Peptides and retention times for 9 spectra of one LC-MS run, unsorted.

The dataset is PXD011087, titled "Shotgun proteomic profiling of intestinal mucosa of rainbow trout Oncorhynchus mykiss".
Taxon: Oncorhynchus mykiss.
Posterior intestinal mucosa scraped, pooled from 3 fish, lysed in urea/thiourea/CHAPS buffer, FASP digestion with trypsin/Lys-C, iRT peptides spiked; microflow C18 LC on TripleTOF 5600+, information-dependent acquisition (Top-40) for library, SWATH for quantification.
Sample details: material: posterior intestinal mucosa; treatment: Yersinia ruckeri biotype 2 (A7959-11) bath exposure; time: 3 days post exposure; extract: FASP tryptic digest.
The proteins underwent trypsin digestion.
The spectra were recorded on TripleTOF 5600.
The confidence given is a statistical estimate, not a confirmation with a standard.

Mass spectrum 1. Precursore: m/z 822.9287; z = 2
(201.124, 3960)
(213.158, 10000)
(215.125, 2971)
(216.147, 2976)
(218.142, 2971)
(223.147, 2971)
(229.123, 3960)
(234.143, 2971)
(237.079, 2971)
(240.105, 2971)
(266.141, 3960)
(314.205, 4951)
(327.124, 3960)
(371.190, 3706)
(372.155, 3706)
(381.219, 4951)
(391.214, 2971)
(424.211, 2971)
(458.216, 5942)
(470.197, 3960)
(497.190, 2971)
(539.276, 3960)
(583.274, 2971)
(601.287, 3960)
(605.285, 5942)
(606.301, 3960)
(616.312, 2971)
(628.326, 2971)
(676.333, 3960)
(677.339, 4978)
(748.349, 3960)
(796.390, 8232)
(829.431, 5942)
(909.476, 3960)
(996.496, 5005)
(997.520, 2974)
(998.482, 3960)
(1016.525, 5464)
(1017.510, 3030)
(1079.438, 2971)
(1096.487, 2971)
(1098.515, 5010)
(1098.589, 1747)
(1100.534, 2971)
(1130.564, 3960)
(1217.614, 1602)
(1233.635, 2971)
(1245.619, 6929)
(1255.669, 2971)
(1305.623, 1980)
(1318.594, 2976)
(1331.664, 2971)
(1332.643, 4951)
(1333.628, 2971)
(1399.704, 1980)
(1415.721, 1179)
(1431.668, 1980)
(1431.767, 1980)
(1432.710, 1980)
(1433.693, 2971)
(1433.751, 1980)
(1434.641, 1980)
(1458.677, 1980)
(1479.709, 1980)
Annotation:
mz,ion
201.124,y(2)-NH3+
213.158,b(2)+
314.205,b(3)+
381.219,y(3)+
539.276,y(5)+
796.390,y(7)+
909.476,y(8)+
996.496,y(9)+
1331.664,y(12)+
1432.710,y(13)+
Interpretation: VLTSFTSLEQSAYAK - secure, 99%
Eluted at 59.8 min

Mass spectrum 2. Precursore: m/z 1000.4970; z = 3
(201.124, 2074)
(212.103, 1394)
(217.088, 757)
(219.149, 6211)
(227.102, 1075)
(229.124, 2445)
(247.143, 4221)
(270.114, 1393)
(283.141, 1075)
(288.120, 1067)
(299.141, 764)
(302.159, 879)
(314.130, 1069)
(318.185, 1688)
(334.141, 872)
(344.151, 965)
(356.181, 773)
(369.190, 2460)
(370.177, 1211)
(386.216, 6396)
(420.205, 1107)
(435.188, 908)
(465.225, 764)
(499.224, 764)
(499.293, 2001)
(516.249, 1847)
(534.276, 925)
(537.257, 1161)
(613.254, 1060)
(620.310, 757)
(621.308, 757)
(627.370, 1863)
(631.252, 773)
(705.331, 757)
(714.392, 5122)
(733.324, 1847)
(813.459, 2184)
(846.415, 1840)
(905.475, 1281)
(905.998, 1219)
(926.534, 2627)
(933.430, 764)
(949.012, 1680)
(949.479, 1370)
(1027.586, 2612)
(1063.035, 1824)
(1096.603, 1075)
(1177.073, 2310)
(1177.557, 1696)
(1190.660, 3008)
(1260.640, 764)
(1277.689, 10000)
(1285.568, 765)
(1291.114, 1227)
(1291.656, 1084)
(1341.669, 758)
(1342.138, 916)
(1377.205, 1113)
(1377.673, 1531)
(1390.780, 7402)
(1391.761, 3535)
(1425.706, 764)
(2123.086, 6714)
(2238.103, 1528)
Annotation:
mz,ion
201.124,int(LS)
212.103,int(PN)
219.149,a(2)+
227.102,int(PE)
247.143,b(2)+
283.141,int(PNA)
288.120,int(ATD)
318.185,b(3)+
369.190,y(3)-NH3+
386.216,y(3)+
435.188,int(FATD)
499.293,y(4)+
516.249,b(5)-H2O+
627.370,y(5)+
714.392,y(6)+
813.459,y(7)+
905.475,y(16)++
926.534,y(8)+
949.012,y(17)++
1027.586,y(9)+
1177.073,y(21)++
1190.660,y(10)+
1260.640,y(11)-NH3+
1277.689,y(11)+
1291.114,y(23)++
1341.669,y(24)++
1390.780,y(12)+
2123.086,y(19)+
2238.103,y(20)+
Interpretation: VFATDLDDPESPNAHLSYTLVSQIPNR - secure, 99%
Eluted at 67.6 min

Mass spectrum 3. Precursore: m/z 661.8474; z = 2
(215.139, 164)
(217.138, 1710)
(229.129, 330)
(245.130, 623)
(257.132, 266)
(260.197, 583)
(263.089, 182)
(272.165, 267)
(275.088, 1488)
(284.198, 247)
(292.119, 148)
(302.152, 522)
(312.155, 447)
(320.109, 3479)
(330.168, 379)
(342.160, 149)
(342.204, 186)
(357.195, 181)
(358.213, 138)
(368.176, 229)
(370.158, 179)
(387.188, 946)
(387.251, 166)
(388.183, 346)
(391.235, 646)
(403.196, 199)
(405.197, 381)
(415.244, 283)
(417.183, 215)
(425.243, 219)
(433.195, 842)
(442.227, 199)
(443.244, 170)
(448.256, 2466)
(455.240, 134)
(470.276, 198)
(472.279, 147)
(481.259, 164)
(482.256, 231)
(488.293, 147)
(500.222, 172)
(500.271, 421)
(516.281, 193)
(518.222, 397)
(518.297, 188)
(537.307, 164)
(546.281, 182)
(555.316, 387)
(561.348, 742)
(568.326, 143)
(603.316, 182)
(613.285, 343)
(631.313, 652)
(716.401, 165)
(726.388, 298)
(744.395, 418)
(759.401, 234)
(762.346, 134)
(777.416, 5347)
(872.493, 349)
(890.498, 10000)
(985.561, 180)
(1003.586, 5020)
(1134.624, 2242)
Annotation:
mz,ion
215.139,int(TL)
217.138,int(MI-CO)
245.130,int(MI)
260.197,y(2)+
263.089,int(MM)
292.119,a(3)+
302.152,int(LGM)
312.155,int(LDT-H2O)
320.109,b(3)+
330.168,int(LDT)
342.204,int(ILD)
358.213,int(MIL)
387.188,int(DTLG)
391.235,y(3)+
405.197,a(4)+
433.195,b(4)+
448.256,y(4)+
546.281,b(5)+
561.348,y(5)+
759.401,y(7)-H2O+
762.346,b(7)+
777.416,y(7)+
872.493,y(8)-H2O+
890.498,y(8)+
985.561,y(9)-H2O+
1003.586,y(9)+
1134.624,y(10)+
Interpretation: GMMILDTLGMLK - secure, 99%
Eluted at 74.9 min

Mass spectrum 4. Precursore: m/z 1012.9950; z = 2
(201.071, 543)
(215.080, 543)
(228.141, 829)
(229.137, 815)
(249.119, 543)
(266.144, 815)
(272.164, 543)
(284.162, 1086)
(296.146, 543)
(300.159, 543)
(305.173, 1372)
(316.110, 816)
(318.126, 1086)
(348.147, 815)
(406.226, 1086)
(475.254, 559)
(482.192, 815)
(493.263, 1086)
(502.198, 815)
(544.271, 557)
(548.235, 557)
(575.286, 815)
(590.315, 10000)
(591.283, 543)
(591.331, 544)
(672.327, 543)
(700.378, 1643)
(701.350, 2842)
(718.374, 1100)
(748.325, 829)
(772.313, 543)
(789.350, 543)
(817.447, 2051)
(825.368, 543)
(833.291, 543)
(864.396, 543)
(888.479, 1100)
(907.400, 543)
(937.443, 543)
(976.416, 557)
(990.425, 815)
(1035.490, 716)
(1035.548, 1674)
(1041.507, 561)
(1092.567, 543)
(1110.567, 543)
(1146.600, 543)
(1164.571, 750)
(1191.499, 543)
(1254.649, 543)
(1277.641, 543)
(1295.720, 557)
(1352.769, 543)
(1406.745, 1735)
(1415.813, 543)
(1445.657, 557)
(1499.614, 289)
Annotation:
mz,ion
284.162,b(3)-H2O+
406.226,y(4)+
475.254,y(5)-H2O+
493.263,y(5)+
548.235,b(5)+
590.315,y(6)+
701.350,y(7)-NH3+
718.374,y(7)+
748.325,b(7)+
817.447,y(8)+
888.479,y(9)+
1035.548,y(10)+
1146.600,y(11)-H2O+
1164.571,y(11)+
Interpretation: VTTMDAELEFAVQPSTTGK - secure, 99%
Eluted at 61.6 min

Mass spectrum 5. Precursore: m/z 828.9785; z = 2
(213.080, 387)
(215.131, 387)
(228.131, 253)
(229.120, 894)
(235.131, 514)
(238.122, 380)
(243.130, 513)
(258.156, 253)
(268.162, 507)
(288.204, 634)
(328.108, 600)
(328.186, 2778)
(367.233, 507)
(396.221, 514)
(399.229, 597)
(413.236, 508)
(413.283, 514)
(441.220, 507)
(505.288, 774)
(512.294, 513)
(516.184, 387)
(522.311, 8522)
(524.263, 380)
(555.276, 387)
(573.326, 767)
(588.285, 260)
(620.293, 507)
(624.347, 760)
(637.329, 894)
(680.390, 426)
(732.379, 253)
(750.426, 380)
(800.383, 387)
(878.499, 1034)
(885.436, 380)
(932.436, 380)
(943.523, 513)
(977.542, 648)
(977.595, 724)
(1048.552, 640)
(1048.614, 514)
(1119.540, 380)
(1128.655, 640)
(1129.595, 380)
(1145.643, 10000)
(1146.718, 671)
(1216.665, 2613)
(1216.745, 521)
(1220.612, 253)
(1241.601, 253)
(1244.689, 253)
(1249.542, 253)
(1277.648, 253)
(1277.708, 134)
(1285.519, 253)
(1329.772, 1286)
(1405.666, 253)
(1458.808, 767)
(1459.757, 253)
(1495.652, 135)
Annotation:
mz,ion
229.120,int(VE)
288.204,y(2)+
328.186,b(3)+
505.288,y(4)-NH3+
522.311,y(4)+
573.326,y(10)++
637.329,y(5)+
680.390,b(7)+
750.426,y(6)+
878.499,y(7)+
977.542,y(8)+
1145.643,y(10)+
1216.665,y(11)+
1329.772,y(12)+
1458.808,y(13)+
Interpretation: VVEIAPAVQLDPHLR - secure, 99%
Eluted at 57.8 min

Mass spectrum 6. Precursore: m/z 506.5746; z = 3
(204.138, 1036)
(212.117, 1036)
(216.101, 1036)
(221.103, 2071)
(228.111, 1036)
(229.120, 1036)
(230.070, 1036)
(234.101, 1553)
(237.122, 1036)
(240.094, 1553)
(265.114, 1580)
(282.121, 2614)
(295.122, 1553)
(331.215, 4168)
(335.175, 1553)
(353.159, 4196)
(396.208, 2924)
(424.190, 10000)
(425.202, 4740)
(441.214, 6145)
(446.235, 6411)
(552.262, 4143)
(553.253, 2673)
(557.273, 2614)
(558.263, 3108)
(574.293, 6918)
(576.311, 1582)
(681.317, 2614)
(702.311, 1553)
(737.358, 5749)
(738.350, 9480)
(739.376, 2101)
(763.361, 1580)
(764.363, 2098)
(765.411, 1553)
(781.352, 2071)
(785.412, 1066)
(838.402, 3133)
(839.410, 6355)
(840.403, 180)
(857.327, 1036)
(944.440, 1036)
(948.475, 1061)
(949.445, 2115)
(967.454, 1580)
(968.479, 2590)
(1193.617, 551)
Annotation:
mz,ion
282.121,b(3)+
331.215,y(3)+
353.159,b(4)+
424.190,b(5)+
446.235,y(4)+
552.262,b(6)+
557.273,y(5)-NH3+
574.293,y(5)+
737.358,y(6)+
763.361,b(8)-H2O+
781.352,b(8)+
838.402,y(7)+
944.440,b(9)+
949.445,y(8)-NH3+
Interpretation: HGSAAQQTYQDGVR - secure, 99%
Eluted at 20.3 min

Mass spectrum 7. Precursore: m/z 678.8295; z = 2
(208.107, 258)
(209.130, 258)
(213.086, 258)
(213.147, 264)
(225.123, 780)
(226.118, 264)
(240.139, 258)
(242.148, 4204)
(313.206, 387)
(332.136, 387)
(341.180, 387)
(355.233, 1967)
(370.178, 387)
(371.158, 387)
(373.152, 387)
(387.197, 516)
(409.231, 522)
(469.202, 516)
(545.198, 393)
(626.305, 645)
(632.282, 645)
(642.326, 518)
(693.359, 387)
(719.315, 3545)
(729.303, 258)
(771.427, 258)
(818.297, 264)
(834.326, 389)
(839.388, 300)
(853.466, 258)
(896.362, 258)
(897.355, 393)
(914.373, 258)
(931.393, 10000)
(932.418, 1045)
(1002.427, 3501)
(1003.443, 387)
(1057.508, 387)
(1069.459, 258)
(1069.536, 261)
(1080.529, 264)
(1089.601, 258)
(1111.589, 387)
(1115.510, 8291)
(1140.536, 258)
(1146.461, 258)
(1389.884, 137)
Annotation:
mz,ion
213.086,int(PD)
225.123,b(2)-NH3+
242.148,b(2)+
355.233,b(3)+
370.178,y(3)-NH3+
371.158,int(APDS)
387.197,y(3)+
545.198,int(PDSGGM)
632.282,y(6)+
719.315,y(7)+
834.326,y(8)+
914.373,y(9)-NH3+
931.393,y(9)+
1002.427,y(10)+
1115.510,y(11)+
Interpretation: IQIAPDSGGMPDR - secure, 99%
Eluted at 40.8 min

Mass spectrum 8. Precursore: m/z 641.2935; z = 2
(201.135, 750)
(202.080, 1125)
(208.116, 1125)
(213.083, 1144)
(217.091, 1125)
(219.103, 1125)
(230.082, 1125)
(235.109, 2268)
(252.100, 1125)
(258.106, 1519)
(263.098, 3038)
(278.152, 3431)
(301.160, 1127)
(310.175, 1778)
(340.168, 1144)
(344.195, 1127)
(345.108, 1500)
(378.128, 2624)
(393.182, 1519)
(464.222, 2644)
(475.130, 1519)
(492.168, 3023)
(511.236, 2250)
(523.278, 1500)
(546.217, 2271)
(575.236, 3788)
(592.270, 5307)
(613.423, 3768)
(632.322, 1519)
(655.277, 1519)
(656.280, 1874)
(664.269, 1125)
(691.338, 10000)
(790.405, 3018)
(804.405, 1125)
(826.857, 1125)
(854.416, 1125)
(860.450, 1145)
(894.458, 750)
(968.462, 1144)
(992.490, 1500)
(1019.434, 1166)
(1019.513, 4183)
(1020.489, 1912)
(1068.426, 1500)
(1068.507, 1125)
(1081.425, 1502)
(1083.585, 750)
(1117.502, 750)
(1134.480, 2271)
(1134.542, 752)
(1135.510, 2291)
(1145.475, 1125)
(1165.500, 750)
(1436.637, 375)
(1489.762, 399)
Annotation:
mz,ion
235.109,a(2)+
263.098,b(2)+
278.152,y(2)+
378.128,b(3)+
393.182,y(3)+
464.222,y(4)+
492.168,b(4)+
575.236,y(5)-NH3+
592.270,y(5)+
691.338,y(6)+
790.405,y(7)+
1117.502,y(10)-NH3+
1134.480,y(10)+
Interpretation: FDDNVVQADMK - secure, 99%
Eluted at 42.2 min

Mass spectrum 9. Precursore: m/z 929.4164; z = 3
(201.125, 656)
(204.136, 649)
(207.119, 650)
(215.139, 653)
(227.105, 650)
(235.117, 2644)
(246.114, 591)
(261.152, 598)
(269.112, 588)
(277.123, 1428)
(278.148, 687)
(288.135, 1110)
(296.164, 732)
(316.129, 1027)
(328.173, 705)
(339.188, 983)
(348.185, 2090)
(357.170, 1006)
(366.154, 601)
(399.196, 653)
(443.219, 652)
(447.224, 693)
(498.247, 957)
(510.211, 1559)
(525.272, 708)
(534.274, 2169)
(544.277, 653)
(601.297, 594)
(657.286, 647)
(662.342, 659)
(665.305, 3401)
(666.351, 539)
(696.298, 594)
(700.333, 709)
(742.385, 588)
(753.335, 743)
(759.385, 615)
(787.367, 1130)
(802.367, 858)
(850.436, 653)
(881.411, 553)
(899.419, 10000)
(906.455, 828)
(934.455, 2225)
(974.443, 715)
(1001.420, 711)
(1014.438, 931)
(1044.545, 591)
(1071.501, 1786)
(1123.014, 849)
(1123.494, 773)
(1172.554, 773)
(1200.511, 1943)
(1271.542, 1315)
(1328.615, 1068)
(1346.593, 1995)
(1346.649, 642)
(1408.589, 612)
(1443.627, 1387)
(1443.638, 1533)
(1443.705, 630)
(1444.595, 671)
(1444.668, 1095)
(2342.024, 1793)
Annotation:
mz,ion
204.136,y(2)+
235.117,int(PH)
261.152,y(3)+
288.135,a(3)+
316.129,b(3)+
348.185,y(4)+
447.224,int(PTFT)
510.211,int(HAWD)
534.274,y(5)+
544.277,int(PPTFT)
601.297,int(PPTFTG)
665.305,y(6)+
696.298,y(12)-NH3++
802.367,y(7)+
881.411,y(8)-H2O+
899.419,y(8)+
1014.438,y(9)+
1123.014,y(19)++
1200.511,y(10)+
1271.542,y(11)+
2342.024,y(20)+
Interpretation: [-17.0265]-QGFEPPTFTGWFHAWDPHMWSGGK - secure, 99%
Eluted at 75.7 min